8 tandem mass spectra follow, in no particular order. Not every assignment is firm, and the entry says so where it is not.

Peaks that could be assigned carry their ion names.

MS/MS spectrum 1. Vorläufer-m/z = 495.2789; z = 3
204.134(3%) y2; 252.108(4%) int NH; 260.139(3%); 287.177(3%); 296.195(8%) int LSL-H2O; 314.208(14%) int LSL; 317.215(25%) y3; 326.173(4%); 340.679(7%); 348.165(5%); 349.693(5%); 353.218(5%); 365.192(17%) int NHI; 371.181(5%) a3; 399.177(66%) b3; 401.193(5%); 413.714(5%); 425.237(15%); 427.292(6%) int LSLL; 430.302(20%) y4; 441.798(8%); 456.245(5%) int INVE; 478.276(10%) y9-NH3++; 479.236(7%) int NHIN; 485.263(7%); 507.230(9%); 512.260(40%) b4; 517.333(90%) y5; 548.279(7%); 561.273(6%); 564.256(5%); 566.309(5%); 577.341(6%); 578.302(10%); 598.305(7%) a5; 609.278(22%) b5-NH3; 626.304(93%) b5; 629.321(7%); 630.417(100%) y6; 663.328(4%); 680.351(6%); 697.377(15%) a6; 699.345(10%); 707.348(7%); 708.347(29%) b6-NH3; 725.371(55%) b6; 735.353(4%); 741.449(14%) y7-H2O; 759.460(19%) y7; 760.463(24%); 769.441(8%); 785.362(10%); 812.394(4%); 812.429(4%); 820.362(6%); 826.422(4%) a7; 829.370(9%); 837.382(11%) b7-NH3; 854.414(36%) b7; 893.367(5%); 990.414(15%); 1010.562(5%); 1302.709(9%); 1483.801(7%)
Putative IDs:
1) FNHINVELSLLGK | firm
Precursor error: -3.1 ppm
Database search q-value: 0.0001
Order taken from the database: F1-H3, G12-K13

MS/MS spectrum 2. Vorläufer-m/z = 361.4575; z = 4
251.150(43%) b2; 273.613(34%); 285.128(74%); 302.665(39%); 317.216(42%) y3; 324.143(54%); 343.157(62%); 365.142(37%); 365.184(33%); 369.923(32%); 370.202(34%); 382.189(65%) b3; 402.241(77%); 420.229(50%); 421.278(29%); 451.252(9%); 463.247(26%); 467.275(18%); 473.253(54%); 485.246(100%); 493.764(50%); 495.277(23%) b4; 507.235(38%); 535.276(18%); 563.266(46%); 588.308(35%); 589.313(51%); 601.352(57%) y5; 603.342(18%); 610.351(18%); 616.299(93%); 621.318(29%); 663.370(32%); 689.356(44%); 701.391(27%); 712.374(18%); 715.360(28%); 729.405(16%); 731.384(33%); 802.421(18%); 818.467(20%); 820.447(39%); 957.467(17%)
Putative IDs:
1) LHMLPHLHFGLK | fair

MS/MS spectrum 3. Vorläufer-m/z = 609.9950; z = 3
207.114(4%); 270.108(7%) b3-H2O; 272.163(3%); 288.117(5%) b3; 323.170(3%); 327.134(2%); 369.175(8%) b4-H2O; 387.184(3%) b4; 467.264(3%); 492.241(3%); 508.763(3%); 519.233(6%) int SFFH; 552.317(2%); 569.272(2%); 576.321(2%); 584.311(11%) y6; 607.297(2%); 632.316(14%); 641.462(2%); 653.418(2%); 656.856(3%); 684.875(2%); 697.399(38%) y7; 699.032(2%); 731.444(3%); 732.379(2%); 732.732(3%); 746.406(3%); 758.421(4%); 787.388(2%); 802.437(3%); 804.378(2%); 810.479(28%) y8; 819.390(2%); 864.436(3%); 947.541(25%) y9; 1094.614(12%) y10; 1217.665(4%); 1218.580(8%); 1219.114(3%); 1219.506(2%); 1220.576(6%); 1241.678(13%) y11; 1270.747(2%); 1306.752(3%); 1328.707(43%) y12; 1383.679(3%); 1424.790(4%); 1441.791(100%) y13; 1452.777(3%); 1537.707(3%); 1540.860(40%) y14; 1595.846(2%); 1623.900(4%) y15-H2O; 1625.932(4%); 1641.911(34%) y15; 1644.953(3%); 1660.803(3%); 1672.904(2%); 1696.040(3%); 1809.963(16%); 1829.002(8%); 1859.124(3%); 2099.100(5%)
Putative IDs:
1) DATVLSFFHILN(-17.03)GAALR | fair

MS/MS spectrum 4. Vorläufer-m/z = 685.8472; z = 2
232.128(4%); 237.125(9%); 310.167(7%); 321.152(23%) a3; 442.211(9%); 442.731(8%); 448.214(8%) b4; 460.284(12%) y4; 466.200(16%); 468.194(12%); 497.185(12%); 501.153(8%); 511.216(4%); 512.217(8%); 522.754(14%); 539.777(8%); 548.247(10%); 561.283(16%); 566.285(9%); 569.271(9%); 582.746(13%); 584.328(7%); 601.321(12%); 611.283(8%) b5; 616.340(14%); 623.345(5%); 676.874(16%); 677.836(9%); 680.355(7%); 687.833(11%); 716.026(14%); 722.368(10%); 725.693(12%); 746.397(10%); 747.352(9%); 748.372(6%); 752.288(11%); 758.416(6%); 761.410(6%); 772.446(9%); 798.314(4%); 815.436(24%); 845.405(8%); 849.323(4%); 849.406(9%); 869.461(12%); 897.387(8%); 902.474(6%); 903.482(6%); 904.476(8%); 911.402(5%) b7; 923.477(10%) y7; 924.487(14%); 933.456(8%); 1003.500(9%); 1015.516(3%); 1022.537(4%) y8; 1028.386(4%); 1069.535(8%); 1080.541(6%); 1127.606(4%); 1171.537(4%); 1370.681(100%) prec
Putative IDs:
1) YANVYYHITAR | tentative

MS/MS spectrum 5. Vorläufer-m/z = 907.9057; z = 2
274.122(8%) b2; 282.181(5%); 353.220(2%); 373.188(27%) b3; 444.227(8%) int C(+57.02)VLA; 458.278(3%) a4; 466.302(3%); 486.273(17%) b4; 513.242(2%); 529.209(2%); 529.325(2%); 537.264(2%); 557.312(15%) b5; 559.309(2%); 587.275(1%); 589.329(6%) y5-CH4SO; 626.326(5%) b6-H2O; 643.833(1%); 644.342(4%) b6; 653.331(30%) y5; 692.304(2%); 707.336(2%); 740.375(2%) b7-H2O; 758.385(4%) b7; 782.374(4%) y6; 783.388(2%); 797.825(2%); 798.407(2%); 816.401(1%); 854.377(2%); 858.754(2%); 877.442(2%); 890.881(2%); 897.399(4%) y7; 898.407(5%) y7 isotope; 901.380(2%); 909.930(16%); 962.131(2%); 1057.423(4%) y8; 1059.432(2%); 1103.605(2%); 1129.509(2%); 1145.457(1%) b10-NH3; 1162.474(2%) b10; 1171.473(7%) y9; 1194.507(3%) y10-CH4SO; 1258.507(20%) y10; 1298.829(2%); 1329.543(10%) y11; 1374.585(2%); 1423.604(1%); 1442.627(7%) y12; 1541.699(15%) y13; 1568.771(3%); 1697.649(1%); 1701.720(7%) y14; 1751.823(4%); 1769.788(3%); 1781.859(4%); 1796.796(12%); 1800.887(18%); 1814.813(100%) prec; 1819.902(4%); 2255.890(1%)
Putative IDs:
1) LC(+57.02)VLASNC(+57.02)DEPM(+15.99)YVK | firm
Precursor error: -4.4 ppm
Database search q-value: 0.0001
Order taken from the database: P11-K15

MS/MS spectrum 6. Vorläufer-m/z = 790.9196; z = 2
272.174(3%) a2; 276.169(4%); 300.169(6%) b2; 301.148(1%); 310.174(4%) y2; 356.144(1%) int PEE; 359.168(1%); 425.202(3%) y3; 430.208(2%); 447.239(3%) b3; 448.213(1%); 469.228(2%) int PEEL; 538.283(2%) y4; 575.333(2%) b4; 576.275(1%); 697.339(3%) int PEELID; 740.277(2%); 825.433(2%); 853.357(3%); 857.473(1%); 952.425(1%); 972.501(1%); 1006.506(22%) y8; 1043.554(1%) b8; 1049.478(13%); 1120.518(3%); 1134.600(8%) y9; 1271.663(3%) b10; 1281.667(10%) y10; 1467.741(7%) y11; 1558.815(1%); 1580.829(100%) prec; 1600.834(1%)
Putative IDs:
1) LWFKPEELIDYK | firm
Precursor error: -2.5 ppm
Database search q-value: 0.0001
Order taken from the database: P5-L8, Y11-K12

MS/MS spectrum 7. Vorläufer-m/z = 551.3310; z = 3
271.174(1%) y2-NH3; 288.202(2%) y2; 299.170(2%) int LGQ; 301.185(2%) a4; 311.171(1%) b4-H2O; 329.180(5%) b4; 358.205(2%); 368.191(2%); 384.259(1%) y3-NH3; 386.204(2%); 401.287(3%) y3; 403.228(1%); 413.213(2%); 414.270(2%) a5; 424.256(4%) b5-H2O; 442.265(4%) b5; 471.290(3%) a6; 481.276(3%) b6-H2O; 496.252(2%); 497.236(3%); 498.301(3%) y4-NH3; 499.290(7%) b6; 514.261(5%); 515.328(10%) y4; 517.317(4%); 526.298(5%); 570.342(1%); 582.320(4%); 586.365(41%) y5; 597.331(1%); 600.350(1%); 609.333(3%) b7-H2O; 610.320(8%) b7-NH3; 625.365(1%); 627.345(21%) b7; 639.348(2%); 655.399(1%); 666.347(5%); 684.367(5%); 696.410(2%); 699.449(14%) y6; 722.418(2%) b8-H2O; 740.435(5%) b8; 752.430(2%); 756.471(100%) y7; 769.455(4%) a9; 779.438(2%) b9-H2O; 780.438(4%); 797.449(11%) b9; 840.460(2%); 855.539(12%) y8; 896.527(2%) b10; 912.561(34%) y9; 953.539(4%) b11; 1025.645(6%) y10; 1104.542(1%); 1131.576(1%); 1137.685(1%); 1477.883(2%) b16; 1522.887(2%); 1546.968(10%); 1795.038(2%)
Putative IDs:
1) ITGGLGQLGVGLANLLR | firm
Precursor error: -4.2 ppm
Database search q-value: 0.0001
Order taken from the database: I1-G4

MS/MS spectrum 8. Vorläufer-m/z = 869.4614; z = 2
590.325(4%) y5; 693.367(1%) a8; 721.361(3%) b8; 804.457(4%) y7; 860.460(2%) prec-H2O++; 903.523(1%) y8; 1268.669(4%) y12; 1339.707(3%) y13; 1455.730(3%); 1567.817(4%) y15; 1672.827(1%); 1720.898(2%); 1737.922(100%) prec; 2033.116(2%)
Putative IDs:
1) GILDAGGHNVTISLQSR | good
Precursor error: -5.0 ppm
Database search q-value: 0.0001
Order taken from the database: G1-I2, L3-D4, G6-H8, T11-I12, S13-R17

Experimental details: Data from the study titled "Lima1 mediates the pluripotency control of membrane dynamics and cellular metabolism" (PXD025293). Sample source (organism): Mus musculus. Cleavage enzyme: trypsin. Spectrometer: timsTOF Pro. Fragment peaks have been charge-reduced to 1+ wherever their charge could be determined.